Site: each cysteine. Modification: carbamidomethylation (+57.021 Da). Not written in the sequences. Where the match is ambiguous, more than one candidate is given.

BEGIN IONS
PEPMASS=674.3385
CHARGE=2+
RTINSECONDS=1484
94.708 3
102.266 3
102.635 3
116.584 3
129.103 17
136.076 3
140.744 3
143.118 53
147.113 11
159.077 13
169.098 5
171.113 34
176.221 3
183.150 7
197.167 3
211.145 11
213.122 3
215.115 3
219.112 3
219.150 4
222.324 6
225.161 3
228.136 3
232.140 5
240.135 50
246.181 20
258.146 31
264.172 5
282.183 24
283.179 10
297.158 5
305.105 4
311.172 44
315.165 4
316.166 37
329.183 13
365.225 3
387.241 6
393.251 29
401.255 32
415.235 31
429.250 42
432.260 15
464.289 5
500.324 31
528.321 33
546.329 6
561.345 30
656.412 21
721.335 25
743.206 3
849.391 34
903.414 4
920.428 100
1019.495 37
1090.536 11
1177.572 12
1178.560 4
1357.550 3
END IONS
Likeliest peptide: unassigned

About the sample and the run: Sampled organism(s): Sordaria macrospora. Sample details: genotype: wild type; medium: SWG medium. Protease: trypsin. Note that the data were acquired on Q Exactive HF with HCD fragmentation.